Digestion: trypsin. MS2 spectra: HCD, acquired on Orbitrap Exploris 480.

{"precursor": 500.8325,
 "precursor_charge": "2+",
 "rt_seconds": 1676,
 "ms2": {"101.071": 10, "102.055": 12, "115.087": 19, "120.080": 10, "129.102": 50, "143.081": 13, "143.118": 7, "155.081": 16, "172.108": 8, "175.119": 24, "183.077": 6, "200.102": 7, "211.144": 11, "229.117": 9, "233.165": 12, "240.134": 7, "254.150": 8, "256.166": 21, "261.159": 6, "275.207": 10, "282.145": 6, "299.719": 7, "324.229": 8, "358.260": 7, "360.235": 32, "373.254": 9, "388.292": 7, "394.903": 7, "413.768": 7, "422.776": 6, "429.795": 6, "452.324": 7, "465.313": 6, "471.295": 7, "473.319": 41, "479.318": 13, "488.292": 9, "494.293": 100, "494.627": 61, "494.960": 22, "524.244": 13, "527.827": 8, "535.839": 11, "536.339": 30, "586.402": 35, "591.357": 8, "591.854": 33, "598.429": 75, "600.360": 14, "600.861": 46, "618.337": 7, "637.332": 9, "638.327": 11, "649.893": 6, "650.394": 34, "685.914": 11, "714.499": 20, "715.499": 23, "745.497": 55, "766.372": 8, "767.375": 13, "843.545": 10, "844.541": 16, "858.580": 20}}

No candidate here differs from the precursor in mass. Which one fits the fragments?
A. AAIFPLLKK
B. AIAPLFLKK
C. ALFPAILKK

A
Matches among the b and y ions: 11 for A, 6 for B and 3 for C.

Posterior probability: 99%
Fragment assignments: 275.207 y2 +KK, 388.292 y3 +L, 598.429 y5 +PL, 299.719 y5 2+, 745.497 y6 +F, 373.254 y6 2+, 858.580 y7 +I, 429.795 y7 2+, 465.313 y8 2+ +A, 143.081 b2 +AA, 256.166 b3 +I, 129.102 y1-H2O, 115.087 a2, 324.229 internal-PLL, 452.324 internal-PLLK, 471.295 internal-IFPL, 120.080 immonium F
Probably mixed in: QAVENLEKLLGKR (3+, m/z 499.96): 175.119 y1, 200.102 b2, 360.235 y3, 473.319 y4, 586.402 y5, 714.499 y6, 843.545 y7